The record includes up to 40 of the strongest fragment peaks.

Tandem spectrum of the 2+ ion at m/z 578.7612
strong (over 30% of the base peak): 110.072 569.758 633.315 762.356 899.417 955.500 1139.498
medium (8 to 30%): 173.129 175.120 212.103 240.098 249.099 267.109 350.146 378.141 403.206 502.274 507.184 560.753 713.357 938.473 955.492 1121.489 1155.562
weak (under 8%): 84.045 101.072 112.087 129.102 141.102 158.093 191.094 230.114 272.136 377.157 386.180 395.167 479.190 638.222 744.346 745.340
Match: QEHEMVNNR
Conf.: secure
Alternatives: none
Modifications: none
Theoretical neutral mass: 1155.5091 Da
Backbone bonds with an ion: 6 of 8
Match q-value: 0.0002
Matched peaks: 899.417 = y7; 633.315 = y5; 762.356 = y6; 110.072 = imm H; 569.758 = precursor-H2O++; 378.141 = b3-NH3; 502.274 = y4; 240.098 = b2-H2O; 175.120 = y1; 507.184 = b4-NH3; 403.206 = y3; 267.109 = internal EH; 249.099 = internal EH-H2O; 101.072 = a1; 230.114 = a2; 84.045 = imm E-H2O; 638.222 = b5-NH3; 395.167 = b3; 112.087 = imm R-NH3; 377.157 = b3-H2O; 744.346 = y6-H2O; 386.180 = y3-NH3; 272.136 = y2-NH3; 158.093 = y1-NH3

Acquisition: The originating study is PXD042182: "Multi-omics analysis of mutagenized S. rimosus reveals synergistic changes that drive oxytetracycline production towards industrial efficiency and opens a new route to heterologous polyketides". In terms of species, the sample is from Streptomyces rimosus subsp. rimosus. The digest was prepared with trypsin. Acquisition was done on Q Exactive HF. Processing: isotope clusters collapsed and converted to charge 1; other peaks left as measured.